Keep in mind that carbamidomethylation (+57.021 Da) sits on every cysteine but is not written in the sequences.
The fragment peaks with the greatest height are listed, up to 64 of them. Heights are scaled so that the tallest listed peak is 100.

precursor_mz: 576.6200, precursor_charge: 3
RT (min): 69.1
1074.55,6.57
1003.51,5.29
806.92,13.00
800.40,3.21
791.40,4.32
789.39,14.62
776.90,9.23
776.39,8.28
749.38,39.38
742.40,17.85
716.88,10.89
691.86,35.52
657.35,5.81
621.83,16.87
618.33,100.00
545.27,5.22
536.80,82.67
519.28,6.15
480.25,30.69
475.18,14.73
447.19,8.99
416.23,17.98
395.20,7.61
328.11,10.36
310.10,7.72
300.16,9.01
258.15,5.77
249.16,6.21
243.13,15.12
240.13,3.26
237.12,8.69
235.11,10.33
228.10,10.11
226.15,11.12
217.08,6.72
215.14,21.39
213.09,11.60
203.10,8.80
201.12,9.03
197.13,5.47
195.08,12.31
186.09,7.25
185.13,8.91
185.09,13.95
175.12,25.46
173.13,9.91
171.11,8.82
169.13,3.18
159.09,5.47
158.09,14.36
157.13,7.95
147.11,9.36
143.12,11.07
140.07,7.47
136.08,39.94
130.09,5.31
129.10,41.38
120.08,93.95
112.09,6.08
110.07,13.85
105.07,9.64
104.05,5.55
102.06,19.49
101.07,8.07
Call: ETDFYLQSVERGQR
Confidence: high
Alternative assignments: none close
Modified residues: none; Molecular formula: C74H114N22O26; Calculated monoisotopic mass: 1726.8275 Da; Precursor error: +6.2 ppm; Backbone bonds with an ion: 7 of 13; Source protein: Activator of basal transcription 1 (ABT1, Q9ULW3); Taxon: Homo sapiens; Neutral mass: 1726.838 Da
Peak labels:
1074.55,6.57 ?
1003.51,5.29 ?
806.92,13.00 ?
800.40,3.21 ?
791.40,4.32 ?
789.39,14.62 ?
776.90,9.23 ?
776.39,8.28 ?
749.38,39.38 y12++
742.40,17.85 ?
716.88,10.89 ?
691.86,35.52 y11++
657.35,5.81 ?
621.83,16.87 ?
618.33,100.00 y10++
545.27,5.22 ?
536.80,82.67 y9++
519.28,6.15 ?
480.25,30.69 y8++
475.18,14.73 b4-H2O+
447.19,8.99 ?
416.23,17.98 y7++
395.20,7.61 ?
328.11,10.36 b3-H2O+
310.10,7.72 ?
300.16,9.01 ?
258.15,5.77 ?
249.16,6.21 ?
243.13,15.12 ?
240.13,3.26 ?
237.12,8.69 ?
235.11,10.33 ?
228.10,10.11 ?
226.15,11.12 ?
217.08,6.72 int. TD
215.14,21.39 ?
213.09,11.60 b2-H2O+
203.10,8.80 a2+
201.12,9.03 ?
197.13,5.47 ?
195.08,12.31 ?
186.09,7.25 int. GQ
185.13,8.91 ?
185.09,13.95 ?
175.12,25.46 y1+
173.13,9.91 ?
171.11,8.82 ?
169.13,3.18 ?
159.09,5.47 ?
158.09,14.36 y1-NH3+
157.13,7.95 ?
147.11,9.36 ?
143.12,11.07 ?
140.07,7.47 ?
136.08,39.94 imm. Y
130.09,5.31 ?
129.10,41.38 ?
120.08,93.95 imm. F
112.09,6.08 imm. R-NH3
110.07,13.85 ?
105.07,9.64 ?
104.05,5.55 ?
102.06,19.49 a1+
101.07,8.07 imm. Q

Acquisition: The sample under study is from Homo sapiens. Conditions of this sample: strain: K562; material: nuclear fraction; extract: total protein; method: nanoLC-MS/MS Q Exactive Plus, data-dependent. Digestion protease: trypsin. MS2 fragmentation method: HCD.